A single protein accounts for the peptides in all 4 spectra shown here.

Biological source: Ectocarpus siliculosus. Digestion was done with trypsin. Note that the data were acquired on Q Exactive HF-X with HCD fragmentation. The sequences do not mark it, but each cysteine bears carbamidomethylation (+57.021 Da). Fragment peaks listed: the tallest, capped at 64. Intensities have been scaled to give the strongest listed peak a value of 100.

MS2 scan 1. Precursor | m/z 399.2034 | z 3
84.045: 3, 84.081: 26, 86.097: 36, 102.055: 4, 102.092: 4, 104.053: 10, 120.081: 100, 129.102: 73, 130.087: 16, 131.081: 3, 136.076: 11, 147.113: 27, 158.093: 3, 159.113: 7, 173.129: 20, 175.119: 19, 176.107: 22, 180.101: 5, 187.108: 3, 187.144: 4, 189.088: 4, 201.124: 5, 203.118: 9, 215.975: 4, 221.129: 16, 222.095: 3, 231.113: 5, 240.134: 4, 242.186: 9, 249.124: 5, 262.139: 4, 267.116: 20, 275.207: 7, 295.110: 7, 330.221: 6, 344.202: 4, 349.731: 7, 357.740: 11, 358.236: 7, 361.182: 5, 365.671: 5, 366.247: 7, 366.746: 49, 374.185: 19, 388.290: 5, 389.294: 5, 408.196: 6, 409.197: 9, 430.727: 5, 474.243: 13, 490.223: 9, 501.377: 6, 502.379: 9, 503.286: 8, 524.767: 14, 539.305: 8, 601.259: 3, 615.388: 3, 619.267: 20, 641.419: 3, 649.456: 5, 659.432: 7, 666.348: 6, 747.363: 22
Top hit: FTSIKEEADR
Estimated probability: 0.99
Fragment matches:
84.045,imm. E-H2O
84.081,imm. K-NH3
86.097,imm. L/I
102.055,imm. E
120.081,imm. F
158.093,y1-NH3
175.119,y1
221.129,a2
231.113,b2-H2O
249.124,b2
361.182,y3
365.671,y6-NH3^2
374.185,y6^2
430.727,y7^2
474.243,y8^2
490.223,y4
524.767,y9^2
601.259,y5-H2O
619.267,y5
747.363,y6

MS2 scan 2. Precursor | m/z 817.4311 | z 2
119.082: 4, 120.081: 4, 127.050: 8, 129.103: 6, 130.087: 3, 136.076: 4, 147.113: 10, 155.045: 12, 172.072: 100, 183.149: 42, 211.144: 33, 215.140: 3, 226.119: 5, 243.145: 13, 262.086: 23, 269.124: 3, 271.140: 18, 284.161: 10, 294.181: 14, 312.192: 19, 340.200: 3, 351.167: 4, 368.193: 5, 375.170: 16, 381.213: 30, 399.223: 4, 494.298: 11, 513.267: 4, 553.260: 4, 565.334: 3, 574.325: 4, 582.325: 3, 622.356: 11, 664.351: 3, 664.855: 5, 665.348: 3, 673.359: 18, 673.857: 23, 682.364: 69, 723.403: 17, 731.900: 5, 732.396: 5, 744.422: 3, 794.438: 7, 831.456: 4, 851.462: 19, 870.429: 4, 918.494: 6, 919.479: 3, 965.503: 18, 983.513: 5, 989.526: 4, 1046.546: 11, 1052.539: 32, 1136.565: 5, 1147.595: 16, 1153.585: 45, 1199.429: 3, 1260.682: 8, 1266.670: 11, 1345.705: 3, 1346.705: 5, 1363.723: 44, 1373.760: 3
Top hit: GNVPLTSNGATGAISFK
Estimated probability: 0.99
Fragment matches:
120.081,imm. F
129.103,y1-H2O
130.087,y1-NH3
147.113,y1
155.045,b2-NH3
172.072,b2
183.149,internal PL-CO
211.144,internal PL
215.140,internal LT
243.145,a3
271.140,b3
294.181,y2
312.192,internal PLT
340.200,a4
351.167,b4-NH3
368.193,b4
381.213,y3
399.223,internal PLTS
494.298,y4
513.267,internal PLTSN
565.334,y5
582.325,b6
622.356,y6
673.359,y14-H2O^2
673.857,y14-NH3^2
682.364,y14^2
723.403,y7
731.900,y15^2
732.396,y15^2 M+1
794.438,y8
851.462,y9
965.503,y10
1052.539,y11
1136.565,y12-NH3
1153.585,y12
1266.670,y13
1345.705,y14-H2O
1346.705,y14-NH3
1363.723,y14

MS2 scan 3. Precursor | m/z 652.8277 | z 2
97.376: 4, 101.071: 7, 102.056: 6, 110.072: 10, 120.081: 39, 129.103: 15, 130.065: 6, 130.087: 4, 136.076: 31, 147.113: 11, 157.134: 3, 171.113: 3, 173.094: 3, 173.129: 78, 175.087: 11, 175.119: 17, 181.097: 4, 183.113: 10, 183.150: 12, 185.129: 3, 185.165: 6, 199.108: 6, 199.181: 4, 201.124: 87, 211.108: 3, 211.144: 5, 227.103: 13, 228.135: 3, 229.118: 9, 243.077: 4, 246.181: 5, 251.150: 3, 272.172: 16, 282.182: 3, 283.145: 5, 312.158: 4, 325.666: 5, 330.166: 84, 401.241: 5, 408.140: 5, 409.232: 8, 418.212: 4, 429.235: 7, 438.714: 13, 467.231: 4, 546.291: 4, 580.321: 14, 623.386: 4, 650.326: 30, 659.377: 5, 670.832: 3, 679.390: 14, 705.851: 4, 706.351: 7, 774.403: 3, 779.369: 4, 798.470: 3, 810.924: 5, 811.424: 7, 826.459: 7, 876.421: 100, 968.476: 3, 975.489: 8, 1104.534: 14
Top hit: TVEVPEPSFGSR
Estimated probability: 0.99
Fragment matches:
102.056,imm. E
120.081,imm. F
173.129,a2
175.119,y1
183.113,b2-H2O
199.108,internal PE-CO
201.124,b2
211.108,internal VE-H2O
227.103,internal PE
229.118,internal VE
312.158,b3-H2O
325.666,y6^2
330.166,b3
401.241,a4
429.235,b4
438.714,y8^2
650.326,y6
779.369,y7
876.421,y8
968.476,b9-H2O
975.489,y9
1104.534,y10

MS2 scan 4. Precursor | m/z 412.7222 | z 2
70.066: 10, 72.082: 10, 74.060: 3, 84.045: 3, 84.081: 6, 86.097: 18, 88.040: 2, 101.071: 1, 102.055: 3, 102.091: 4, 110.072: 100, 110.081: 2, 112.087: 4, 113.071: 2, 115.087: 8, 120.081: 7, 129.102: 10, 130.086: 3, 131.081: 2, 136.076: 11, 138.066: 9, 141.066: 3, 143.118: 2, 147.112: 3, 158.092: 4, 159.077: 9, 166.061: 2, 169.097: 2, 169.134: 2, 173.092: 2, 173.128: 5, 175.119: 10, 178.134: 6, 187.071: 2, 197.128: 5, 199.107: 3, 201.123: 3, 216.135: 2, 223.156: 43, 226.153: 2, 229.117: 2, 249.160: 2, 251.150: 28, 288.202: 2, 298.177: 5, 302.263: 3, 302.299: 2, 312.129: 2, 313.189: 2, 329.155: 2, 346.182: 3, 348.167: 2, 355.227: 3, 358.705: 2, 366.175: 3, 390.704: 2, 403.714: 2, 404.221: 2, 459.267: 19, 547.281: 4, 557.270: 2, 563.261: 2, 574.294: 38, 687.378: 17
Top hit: HLDLNGR
Estimated probability: 0.98
Fragment matches:
86.097,imm. L/I
88.040,imm. D
110.072,imm. H
112.087,imm. R-NH3
158.092,y1-NH3
175.119,y1
201.123,internal LD-CO
223.156,a2
229.117,internal LD
251.150,b2
329.155,y3-NH3
346.182,y3
348.167,b3-H2O
366.175,b3
403.714,p-H2O^2
459.267,y4
557.270,y5-NH3
574.294,y5
687.378,y6

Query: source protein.
Adhesin domain-containing protein (Esi_0024_0144, D8LJ91).

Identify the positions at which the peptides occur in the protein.
TVEVPEPSFGSR (19-30), FTSIKEEADR (31-40), HLDLNGR (163-169), GNVPLTSNGATGAISFK (271-287).

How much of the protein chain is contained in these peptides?
The peptides include 46 of the 292 residues of the protein (16%).